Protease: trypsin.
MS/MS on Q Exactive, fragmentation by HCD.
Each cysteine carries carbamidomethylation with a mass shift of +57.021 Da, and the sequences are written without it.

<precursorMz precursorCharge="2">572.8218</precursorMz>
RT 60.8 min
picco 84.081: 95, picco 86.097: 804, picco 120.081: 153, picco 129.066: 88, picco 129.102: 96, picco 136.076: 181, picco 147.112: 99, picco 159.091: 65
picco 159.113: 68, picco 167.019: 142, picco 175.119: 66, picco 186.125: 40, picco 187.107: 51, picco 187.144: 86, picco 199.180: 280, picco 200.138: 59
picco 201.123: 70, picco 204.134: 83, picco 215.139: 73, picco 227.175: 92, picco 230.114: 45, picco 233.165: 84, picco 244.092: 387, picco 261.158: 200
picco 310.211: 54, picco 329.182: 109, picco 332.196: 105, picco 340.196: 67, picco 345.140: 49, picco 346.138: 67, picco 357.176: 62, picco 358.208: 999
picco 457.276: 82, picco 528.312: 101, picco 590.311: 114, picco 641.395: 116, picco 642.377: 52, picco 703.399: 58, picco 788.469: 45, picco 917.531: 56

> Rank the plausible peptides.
{"AGDLFLAVPGGK": "99%"}

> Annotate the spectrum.
147.112	y1
204.134	y2
261.158	y3
358.208	y4
457.276	y5
528.312	y6
641.395	y7
788.469	y8
129.066	b2
244.092	b3
357.176	b4
129.102	y1-H2O
186.125	y2-H2O
187.107	y2-NH3
340.196	y4-H2O
329.182	a4
332.196	int. FLA
84.081	immonium K-NH3
86.097	immonium L/I
120.081	immonium F

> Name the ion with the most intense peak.
The annotation at m/z 358.208 is y4, which stands for the last 4 residues (PGGK), charge 1+.

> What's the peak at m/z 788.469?
For m/z 788.469, the assignment is y8: the last 8 residues (FLAVPGGK), charge 1+.

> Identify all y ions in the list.
y1, y2, y3, y4, y5, y6, y7 and y8.